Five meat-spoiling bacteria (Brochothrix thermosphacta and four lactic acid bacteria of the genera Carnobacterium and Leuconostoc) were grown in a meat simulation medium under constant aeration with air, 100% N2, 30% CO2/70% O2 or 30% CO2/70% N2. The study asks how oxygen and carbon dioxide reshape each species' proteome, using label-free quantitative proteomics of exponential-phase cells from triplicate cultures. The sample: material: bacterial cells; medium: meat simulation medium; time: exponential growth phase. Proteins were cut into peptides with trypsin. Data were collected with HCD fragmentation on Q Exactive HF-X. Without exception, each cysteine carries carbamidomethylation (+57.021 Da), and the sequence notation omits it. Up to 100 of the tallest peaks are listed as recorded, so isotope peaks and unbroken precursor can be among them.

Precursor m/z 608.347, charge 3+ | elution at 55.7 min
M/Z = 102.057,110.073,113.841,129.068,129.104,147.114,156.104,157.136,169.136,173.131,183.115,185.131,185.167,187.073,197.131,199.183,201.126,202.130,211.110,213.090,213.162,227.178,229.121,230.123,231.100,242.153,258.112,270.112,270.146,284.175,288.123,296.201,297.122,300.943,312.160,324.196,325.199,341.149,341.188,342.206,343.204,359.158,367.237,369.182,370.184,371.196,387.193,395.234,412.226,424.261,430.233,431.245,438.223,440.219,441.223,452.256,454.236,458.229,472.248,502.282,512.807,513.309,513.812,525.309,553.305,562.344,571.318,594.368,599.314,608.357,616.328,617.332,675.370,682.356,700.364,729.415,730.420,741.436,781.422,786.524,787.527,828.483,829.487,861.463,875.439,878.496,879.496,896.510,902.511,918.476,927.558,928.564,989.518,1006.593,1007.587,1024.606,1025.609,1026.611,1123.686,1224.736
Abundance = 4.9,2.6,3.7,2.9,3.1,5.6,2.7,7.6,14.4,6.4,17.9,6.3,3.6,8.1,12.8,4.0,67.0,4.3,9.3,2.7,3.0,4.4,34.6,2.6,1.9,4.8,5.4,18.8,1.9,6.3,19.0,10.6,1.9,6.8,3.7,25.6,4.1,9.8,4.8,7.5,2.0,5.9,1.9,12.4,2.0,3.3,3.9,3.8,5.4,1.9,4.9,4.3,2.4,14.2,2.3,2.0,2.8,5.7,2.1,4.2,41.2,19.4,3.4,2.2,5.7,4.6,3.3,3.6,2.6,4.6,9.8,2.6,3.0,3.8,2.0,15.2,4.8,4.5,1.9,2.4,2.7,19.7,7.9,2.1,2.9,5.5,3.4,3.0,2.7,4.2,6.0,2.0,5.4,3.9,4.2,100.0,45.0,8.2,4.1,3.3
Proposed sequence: EVLAGETVPVVLNAFHK [99%]
Chemical formula: C84H135N21O24
Backbone bonds with an ion: 13 of 16
Protein match: Glutamate--tRNA ligase (gltX, A0AAW9K4M5)
Position in protein: 402-418
Protein's organism: Carnobacterium maltaromaticum
Neutral mass: 1822.019 Da
Stretches of unproven order: E1-V2, A4-E6
Annotated peaks: 1024.606 y9, 201.126 a2, 1025.609 y9 isotope, 512.807 y9^2+, 229.121 b2, 324.196 b3-18, 828.483 y7, 513.309 y9^2+ isotope, 288.123 GET internal, 270.112 GET-18 internal, 729.415 y6, 169.136 VP-28 internal, 197.131 VP internal, 296.201 VPV internal, 616.328 y5, 211.110 b2-18, 1026.611 y9 2nd isotope, 187.073 GE internal, 829.487 y7 isotope, 157.136 LA-28 internal, 342.206 b3, 284.175 y2, 185.131 LA internal, 927.558 y8, 359.158 AGET internal, 147.114 y1, 258.112 AGE internal, 102.057 a1, 730.420 y6 isotope, 242.153 LAG internal, 562.344 y10^2+, 202.130 a2 isotope, 431.245 y3, 1007.587 y9-17, 502.282 y4, 1123.686 y10, 325.199 b3-18 isotope, 387.193 GETV internal, 682.356 b7-18, 395.234 b4-18, 594.368 PVVLNA internal, 185.167 VL-28 internal, 513.812 y9^2+ 2nd isotope, 571.318 a6, 1224.736 y11, 371.196 LAGE internal, 129.104 y1-18, 213.162 VL internal, 129.068 AG internal, 213.090 ET-18 internal, 110.073 imm. H, 599.314 b6, 617.332 y5 isotope, 230.123 b2 isotope, 700.364 b7, 928.564 y8 isotope, 452.256 b5-18, 781.422 b8-18, 231.100 ET internal